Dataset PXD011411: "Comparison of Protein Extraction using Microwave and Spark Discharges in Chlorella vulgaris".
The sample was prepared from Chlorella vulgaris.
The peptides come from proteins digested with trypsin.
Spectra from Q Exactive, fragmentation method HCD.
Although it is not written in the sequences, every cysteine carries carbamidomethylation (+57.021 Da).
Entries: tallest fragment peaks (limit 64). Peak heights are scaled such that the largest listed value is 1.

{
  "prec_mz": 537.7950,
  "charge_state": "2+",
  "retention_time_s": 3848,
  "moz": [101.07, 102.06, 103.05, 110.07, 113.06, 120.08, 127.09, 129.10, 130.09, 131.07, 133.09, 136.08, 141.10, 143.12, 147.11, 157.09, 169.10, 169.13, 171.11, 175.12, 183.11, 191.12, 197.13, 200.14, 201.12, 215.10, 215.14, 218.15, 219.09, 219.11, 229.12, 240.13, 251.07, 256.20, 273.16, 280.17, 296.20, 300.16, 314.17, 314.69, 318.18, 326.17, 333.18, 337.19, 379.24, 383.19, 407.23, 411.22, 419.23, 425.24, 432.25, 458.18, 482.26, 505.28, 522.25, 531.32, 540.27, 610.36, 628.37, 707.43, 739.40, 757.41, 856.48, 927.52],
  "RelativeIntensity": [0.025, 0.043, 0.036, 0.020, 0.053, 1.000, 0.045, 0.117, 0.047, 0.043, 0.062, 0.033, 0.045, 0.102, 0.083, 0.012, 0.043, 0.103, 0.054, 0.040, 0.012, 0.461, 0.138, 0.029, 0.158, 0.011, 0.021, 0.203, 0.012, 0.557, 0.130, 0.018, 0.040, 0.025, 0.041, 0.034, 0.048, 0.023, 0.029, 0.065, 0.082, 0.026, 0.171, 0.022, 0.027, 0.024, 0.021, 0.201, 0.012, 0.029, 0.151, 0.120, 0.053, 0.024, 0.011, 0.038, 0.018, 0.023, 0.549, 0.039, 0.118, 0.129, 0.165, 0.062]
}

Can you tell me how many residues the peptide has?
The peptide has 10 residues.

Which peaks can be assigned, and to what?
102.06 E immonium | 120.08 F immonium | 129.10 y1-18 | 130.09 y1-17 | 143.12 internal-AV-28 | 147.11 y1 | 169.13 internal-PV-28 | 171.11 internal-AV | 191.12 a2 | 197.13 internal-PV | 200.14 y2-18 | 201.12 y2-17 | 215.10 internal-VD | 218.15 y2 | 219.11 b2 | 229.12 internal-VE | 296.20 internal-PVV | 300.16 internal-AVE | 314.17 internal-VVD | 314.69 y6(2+) | 318.18 b3 | 326.17 internal-VEP | 333.18 y3 | 411.22 internal-PVVD | 425.24 internal-VEPV | 432.25 y4 | 482.26 internal-PVVDA | 531.32 y5 | 610.36 y6-18 | 628.37 y6 | 739.40 y7-18 | 757.41 y7 | 856.48 y8 | 927.52 y9

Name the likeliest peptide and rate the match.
{"FAVEPVVDAK": "99%"}

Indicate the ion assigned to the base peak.
Ion F immonium is the peak at m/z 120.08: the immonium ion of phenylalanine.

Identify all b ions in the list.
b2 and b3.

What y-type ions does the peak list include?
y1, y2, y3, y4, y5, y6, y7, y8 and y9.

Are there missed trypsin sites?
Zero missed sites.